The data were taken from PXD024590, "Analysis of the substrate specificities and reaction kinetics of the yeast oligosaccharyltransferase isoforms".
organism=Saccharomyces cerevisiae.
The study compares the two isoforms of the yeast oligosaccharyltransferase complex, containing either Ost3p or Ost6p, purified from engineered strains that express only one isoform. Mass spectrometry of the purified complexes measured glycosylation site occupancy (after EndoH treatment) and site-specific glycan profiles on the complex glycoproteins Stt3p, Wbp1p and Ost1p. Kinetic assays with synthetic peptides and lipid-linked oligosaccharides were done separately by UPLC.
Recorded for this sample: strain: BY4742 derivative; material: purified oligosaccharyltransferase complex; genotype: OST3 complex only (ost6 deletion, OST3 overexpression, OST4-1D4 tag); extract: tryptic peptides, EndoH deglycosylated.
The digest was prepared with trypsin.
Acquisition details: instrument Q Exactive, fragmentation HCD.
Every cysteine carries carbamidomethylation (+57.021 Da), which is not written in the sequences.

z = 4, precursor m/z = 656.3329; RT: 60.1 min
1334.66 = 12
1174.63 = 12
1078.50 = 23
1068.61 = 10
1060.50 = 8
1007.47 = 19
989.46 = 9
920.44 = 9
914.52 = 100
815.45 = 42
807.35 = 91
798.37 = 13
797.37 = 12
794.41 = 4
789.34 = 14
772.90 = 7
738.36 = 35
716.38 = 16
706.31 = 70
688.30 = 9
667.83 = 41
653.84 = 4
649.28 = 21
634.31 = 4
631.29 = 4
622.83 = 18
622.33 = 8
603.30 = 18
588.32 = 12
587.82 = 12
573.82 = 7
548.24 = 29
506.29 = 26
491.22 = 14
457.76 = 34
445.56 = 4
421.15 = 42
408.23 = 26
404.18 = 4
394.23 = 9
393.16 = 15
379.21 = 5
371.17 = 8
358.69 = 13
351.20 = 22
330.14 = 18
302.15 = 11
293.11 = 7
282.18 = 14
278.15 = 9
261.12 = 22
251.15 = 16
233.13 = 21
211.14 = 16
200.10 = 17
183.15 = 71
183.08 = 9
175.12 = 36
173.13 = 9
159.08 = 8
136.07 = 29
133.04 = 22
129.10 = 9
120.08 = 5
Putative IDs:
1. IHQSHLVVPYCPIASITGTGSNDR (very high)
Matched intensity: 82%; Organism: Saccharomyces cerevisiae; Measured neutral mass: 2621.302 Da; Residues whose order the peaks leave open: I1-H2, S4-H5, P12-I13, N22-D23
Annotation: 133.04 [imm(C(cam))]; 136.07 [imm(Y)]; 159.08 [internal AS]; 175.12 [y1]; 183.15 [internal PI-CO]; 211.14 [internal PI]; 233.13 [internal PY-CO]; 251.15 [b2]; 261.12 [internal PY]; 282.18 [internal PIA]; 302.15 [b5 2+]; 358.69 [b6 2+]; 371.17 [internal CPI]; 379.21 [b3]; 404.18 [y3]; 408.23 [b7 2+]; 421.15 [internal PYC]; 445.56 [b11 3+]; 457.76 [b8 2+]; 491.22 [y4]; 506.29 [b9 2+]; 548.24 [y5]; 587.82 [b10 2+]; 588.32 [b10 2+ isotope]; 603.30 [b5]; 631.29 [internal PYCPI]; 649.28 [y6]; 667.83 [b11 2+]; 688.30 [y7-H2O]; 706.31 [y7]; 716.38 [b6]; 772.90 [b13 2+]; 789.34 [y8-H2O]; 797.37 [y15-H2O 2+]; 807.35 [y8]; 815.45 [b7]; 914.52 [b8]; 920.44 [y9]; 989.46 [y10-H2O]; 1007.47 [y10]; 1060.50 [y11-H2O]; 1078.50 [y11]; 1174.63 [b10]; 1334.66 [b11]